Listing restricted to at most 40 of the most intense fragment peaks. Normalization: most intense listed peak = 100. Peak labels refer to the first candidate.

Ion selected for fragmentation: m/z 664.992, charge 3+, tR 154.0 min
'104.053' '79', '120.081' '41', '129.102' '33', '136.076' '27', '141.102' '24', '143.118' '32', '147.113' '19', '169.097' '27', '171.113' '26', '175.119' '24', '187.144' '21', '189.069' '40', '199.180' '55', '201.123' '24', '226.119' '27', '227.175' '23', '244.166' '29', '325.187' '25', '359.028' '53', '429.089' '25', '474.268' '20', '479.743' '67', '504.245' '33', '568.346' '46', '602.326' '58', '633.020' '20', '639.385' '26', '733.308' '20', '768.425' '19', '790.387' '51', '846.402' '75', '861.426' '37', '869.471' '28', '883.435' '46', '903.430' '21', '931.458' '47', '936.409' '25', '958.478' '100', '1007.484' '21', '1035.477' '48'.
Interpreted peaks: 175.119 (y1 +R), 474.268 (y4 +GLE), 602.326 (y6 +GA), 790.387 (y8 +GM), 861.426 (y9 +A), 958.478 (y10 +P), 479.743 (y10^2), 846.402 (y16^2), 931.458 (y18^2 +GL), 189.069 (b2 +MG), 936.409 (b8), 1035.477 (b9 +V), 1007.484 (a9), 141.102 (int PA-CO), 143.118 (int GL-CO), 169.097 (int PA), 171.113 (int GL), 201.123 (int LS), 226.119 (int PAG), 325.187 (int VPAG), 104.053 (immonium M)
Possible identities: {"MGLSMERMVPAGMGAGLER": 0.99}
Formula: C81H141N25O25S4 | Monoisotopic mass: 1991.9413 Da | Matched intensity: 60% | Backbone bonds with an ion: 10 of 18 | From protein: Heterogeneous nuclear ribonucleoprotein M (HNRNPM, P52272) | Position in protein: 525-543 | Species: Homo sapiens | Precursor neutral mass: 1991.954 Da

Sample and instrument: The analysed material came from Homo sapiens. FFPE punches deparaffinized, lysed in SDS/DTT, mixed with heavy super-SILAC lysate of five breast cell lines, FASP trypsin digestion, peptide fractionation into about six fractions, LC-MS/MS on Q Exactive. Sample details: material: breast tumour tissue (FFPE) spiked with super-SILAC mix. Proteins were digested with trypsin. Fragmentation = HCD.